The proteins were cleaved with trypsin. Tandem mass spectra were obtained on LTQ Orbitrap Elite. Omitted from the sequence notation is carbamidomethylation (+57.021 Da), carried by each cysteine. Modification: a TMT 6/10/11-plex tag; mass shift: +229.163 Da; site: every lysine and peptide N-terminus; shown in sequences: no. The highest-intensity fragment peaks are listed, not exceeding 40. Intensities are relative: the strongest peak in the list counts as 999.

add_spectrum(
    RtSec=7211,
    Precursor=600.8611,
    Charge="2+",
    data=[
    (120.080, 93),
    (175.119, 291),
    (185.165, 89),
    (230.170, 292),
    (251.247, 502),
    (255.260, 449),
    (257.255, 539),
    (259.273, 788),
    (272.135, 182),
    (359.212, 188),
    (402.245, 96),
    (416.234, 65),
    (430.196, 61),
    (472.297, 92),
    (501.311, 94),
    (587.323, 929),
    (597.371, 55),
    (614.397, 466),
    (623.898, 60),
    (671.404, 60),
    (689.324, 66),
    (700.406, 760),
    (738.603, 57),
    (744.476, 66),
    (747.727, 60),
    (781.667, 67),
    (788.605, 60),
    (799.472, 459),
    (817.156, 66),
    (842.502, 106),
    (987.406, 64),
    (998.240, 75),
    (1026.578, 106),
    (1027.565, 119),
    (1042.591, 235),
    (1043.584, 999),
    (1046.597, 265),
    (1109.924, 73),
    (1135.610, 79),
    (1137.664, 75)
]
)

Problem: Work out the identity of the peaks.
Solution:
- 175.119: y1
- 230.170: intact tag
- 272.135: y2-NH3
- 359.212: b1
- 402.245: y3
- 472.297: b2
- 501.311: y4
- 587.323: b3
- 597.371: y5-NH3
- 614.397: y5
- 700.406: b4
- 799.472: b5
- 842.502: y7

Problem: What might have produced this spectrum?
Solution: EIDIVINR
P(correct): 0.99
Runners-up: none

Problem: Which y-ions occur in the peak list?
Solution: y1, y3, y4, y5 and y7.

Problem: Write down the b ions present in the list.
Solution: b1, b2, b3, b4 and b5.